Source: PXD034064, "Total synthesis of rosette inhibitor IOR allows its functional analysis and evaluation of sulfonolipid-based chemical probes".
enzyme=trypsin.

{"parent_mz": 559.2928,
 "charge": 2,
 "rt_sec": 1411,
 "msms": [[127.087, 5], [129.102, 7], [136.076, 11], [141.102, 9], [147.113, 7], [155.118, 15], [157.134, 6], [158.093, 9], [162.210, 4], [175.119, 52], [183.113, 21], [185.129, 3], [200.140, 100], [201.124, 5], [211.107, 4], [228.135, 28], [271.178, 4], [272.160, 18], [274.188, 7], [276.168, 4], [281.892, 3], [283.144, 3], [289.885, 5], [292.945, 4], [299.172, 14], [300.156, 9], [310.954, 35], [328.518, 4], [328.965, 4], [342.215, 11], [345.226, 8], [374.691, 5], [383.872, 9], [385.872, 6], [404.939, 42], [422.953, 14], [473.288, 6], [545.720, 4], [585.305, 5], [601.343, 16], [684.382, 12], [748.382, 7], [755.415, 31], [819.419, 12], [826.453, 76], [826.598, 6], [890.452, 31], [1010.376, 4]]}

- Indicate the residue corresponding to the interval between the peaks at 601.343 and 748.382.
  The observed gap, 147.039, agrees with the residue mass of methionine (M) with oxidation, 147.035.

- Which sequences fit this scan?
  #1 NIAAM[Oxidation]QQAVR (0.99)

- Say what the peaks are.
  m/z 157.134: internal-IA-CO
m/z 158.093: y1-NH3
m/z 175.119: y1
m/z 185.129: internal-IA
m/z 200.140: a2
m/z 211.107: b2-NH3
m/z 228.135: b2
m/z 271.178: a3
m/z 274.188: y2
m/z 299.172: b3
m/z 345.226: y3
m/z 374.691: y6²⁺
m/z 473.288: y4
m/z 601.343: y5
m/z 684.382: y6-CH4SO
m/z 748.382: y6
m/z 755.415: y7-CH4SO
m/z 819.419: y7
m/z 826.453: y8-CH4SO
m/z 890.452: y8

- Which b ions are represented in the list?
  b2 and b3.

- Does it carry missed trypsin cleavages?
  The peptide contains none.

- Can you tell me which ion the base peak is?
  m/z 200.140 represents a2, namely the first 2 residues (NI), charge 1+, minus CO.

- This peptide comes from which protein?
  U3 small nucleolar RNA-associated protein 6 (PTSG_01917, F2TZC0, Salpingoeca rosetta), residues 602 to 611.